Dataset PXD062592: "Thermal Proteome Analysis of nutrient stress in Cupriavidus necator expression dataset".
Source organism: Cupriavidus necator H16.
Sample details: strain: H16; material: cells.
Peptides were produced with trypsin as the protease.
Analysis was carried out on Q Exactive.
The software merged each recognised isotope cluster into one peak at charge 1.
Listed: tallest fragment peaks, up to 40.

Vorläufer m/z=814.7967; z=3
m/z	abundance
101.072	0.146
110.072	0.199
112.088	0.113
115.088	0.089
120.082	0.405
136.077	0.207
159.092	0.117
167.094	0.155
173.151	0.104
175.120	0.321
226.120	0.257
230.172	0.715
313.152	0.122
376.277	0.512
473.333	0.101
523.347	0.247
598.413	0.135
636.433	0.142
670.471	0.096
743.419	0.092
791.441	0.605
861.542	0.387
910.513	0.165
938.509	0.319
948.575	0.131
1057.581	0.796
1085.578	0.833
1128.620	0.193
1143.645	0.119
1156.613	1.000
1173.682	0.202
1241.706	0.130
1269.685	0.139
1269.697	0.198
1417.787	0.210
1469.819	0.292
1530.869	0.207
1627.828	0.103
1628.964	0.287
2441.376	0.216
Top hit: [+229.1629]-VNPGH[+57.0215]FFALPQSPQIFK[+229.1629], 70%
Neutral mass: 2441.368 Da
Matched peaks:
ion	m/z
imm. Q	101.072
imm. H	110.072
imm. F	120.082
PQ internal	226.120
intact tag	230.172
PQS internal	313.152
y1	376.277
y2	523.347
y3	636.433
b5	791.441
y5	861.542
a6	910.513
b6	938.509
y6	948.575
y16 2+	1057.581
b7	1085.578
a8	1128.620
b8	1156.613
y8	1173.682
a9	1241.706
b9	1269.697